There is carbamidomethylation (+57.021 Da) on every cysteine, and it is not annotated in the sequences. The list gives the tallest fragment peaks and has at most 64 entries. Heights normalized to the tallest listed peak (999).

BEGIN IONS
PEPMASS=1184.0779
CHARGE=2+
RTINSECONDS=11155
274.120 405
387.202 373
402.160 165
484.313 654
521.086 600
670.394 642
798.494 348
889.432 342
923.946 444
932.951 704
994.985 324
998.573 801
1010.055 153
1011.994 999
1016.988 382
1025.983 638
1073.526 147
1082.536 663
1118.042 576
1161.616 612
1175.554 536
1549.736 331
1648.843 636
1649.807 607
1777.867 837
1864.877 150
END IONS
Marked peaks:
mz,ion
484.31,b(4)
670.39,b(5)
798.49,b(6)
998.57,b(8)
1161.62,b(9)
1549.74,b(13)
1648.84,b(14)
1777.87,b(15)
889.43,b(15) 2+
1864.88,b(16)
932.95,b(16) 2+
1025.98,b(17) 2+
1082.54,b(18) 2+
1118.04,b(19) 2+
923.95,b(16)-H2O 2+
1016.99,b(17)-H2O 2+
1073.53,b(18)-H2O 2+
1175.55,precursor-NH3 2+
274.12,int SW
387.20,int SWL
Hits: {"LLKEWKAEYGSDEVESWLAN": "very high, 99%"}
Modified residues: none
Elemental formula: C108H159N25O35
Calculated monoisotopic mass: 2366.1430 Da
Precursor mass error: -0.8 ppm
Backbone bonds with an ion: 12 of 19
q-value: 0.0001
Taxon: Pseudomonas putida
Residues whose order the peaks leave open: L1-E4, A7-E8, G10-E13

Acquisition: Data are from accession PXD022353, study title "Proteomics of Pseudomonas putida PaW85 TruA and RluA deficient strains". The biological source of the sample is Pseudomonas putida KT2440. Conditions of this sample: strain: PaW85 (KT2440 isogenic); material: whole cells; genotype: rluA deletion; medium: M9 glucose + casamino acids; time: mid-log phase. The digest was prepared with trypsin. What were the spectra measured on? LTQ Orbitrap XL.